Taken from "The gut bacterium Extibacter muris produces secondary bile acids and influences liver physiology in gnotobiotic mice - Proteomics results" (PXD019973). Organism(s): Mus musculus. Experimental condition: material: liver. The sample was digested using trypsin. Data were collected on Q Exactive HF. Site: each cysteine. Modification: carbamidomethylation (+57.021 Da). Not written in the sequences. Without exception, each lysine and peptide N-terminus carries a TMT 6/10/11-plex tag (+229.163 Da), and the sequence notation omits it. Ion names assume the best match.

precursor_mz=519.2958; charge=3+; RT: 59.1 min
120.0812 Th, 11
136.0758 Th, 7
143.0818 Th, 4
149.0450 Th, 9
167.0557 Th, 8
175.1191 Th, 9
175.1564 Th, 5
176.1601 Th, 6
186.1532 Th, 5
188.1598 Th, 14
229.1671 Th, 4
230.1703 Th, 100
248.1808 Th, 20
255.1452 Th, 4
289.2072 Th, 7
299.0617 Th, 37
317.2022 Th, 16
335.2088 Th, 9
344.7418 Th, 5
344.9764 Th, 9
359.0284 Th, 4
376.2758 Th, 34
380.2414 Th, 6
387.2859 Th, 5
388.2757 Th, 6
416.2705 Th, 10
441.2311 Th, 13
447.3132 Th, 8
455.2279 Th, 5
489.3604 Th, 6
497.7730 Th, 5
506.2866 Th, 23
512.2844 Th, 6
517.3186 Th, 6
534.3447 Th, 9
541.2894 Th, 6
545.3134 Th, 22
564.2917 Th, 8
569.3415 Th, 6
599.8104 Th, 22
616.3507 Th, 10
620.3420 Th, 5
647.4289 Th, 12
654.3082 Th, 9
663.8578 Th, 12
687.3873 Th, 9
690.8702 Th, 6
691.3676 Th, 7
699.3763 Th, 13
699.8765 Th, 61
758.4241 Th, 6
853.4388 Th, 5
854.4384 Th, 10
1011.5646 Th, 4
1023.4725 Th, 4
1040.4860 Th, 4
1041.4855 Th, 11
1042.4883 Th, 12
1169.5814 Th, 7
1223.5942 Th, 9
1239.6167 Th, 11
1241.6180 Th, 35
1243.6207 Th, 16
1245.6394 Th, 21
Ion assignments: 376.28 = y1, 447.31 = y2, 534.34 = y3, 647.43 = y4, 1011.56 = y8, 506.29 = y8²⁺, 620.34 = y10²⁺, 317.20 = b1, 416.27 = b2, 545.31 = b3, 616.35 = b4, 687.39 = b5, 758.42 = b6, 497.77 = y8-NH3²⁺, 289.21 = a1, 388.28 = a2, 517.32 = a3, 230.17 = whole tag
First choice: SVEAAAELSAK + a sodium ion in place of a proton (+21.982 Da) (site open), probability 90%
Source protein: Parathymosin (Ptms, Q9D0J8); Measured neutral mass: 1554.866 Da